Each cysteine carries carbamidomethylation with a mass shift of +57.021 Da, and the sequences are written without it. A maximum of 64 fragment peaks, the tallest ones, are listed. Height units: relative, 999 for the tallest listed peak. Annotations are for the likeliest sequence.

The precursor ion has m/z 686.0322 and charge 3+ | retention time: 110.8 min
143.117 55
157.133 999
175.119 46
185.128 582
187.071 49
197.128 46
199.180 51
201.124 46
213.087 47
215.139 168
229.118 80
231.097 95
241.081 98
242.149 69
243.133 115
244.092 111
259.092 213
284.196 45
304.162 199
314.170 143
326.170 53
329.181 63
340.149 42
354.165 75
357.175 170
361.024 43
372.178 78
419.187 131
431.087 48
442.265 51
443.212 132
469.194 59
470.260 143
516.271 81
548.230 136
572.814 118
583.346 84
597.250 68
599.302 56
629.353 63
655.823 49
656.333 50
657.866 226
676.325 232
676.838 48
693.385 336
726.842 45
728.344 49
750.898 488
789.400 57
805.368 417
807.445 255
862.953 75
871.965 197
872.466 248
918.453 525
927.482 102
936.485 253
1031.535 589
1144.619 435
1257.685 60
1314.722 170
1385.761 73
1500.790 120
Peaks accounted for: 304.162 = y2+ +RE; 419.187 = y3+ +D; 548.230 = y4+ +E; 676.325 = y5+ +K; 805.368 = y6+ +E; 918.453 = y7+ +I; 1031.535 = y8+ +L; 516.271 = y8++; 1144.619 = y9+ +L; 572.814 = y9++; 629.353 = y10++ +L; 1314.722 = y11+ +G; 657.866 = y11++; 1385.761 = y12+ +A; 693.385 = y12++; 1500.790 = y13+ +D; 750.898 = y13++; 807.445 = y14++ +I; 871.965 = y15++ +E; 936.485 = y16++ +E; 185.128 = b2+ +AL; 314.170 = b3+ +E; 443.212 = b4+ +E; 862.953 = y15-H2O++; 927.482 = y16-H2O++; 157.133 = a2+; 187.071 = internal-DA; 201.124 = internal-ID-CO; 215.139 = internal-LE-CO; 229.118 = internal-ID; 231.097 = internal-EE-CO; 241.081 = internal-EE-H2O; 242.149 = internal-AGL; 243.133 = internal-LE; 244.092 = internal-DAG; 259.092 = internal-EE; 284.196 = internal-GLL; 354.165 = internal-LEE-H2O; 357.175 = internal-IDAG; 372.178 = internal-LEE; 872.466 = y15++ 13C
Peptide candidates:
* ALEEIDAGLLLIEKEDRE (0.99)
Theoretical neutral mass: 2055.0736 Da; Measured neutral mass: 2055.075 Da

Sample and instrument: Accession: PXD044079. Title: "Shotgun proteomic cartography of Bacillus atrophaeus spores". Sample: Bacillus atrophaeus ATCC 9372. Recorded for this sample: strain: ATCC 9372; material: spores; extract: SDS-PAGE single band, trypsin digest. Protein digestion was performed with trypsin. Instrument: Q Exactive HF.